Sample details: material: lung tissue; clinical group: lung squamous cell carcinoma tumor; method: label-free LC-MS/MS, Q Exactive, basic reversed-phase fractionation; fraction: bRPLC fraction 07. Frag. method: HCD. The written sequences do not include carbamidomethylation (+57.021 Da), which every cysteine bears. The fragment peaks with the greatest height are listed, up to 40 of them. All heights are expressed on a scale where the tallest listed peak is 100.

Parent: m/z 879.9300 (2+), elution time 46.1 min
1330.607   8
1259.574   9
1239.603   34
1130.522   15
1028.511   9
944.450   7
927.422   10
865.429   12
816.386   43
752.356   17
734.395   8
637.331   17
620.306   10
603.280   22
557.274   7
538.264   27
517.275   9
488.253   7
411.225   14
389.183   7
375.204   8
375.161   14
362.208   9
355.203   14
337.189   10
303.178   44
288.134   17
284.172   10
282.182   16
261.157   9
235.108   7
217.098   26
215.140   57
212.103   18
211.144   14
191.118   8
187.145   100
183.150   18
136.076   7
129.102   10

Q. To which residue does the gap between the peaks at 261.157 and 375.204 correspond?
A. A difference of 114.047 is observed; it matches asparagine (N), residue mass 114.043.

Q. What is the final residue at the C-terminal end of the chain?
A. It is lysine (K).

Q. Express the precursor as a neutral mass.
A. Taking the proton mass 1.00728 off the m/z and then multiplying by 2 gives 1757.845 Da.

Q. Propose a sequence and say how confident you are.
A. TIFSAPNYLDVYNNK (0.90)

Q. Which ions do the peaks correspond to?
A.
m/z 187.145: a2
m/z 215.140: b2
m/z 1239.603: y10
m/z 538.264: y4
m/z 217.098: int FS-H2O
m/z 603.280: int PNYLD
m/z 212.103: int PN
m/z 637.331: y5
m/z 752.356: y6
m/z 129.102: y1-H2O
m/z 620.306: y10++
m/z 1028.511: y8
m/z 261.157: y2
m/z 362.208: b3
m/z 375.204: y3
m/z 136.076: immonium Y
m/z 488.253: int PNYL
m/z 235.108: int FS

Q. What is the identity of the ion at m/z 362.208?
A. You are looking at b3 at m/z 362.208, which corresponds to the first 3 residues (TIF), charge 1+.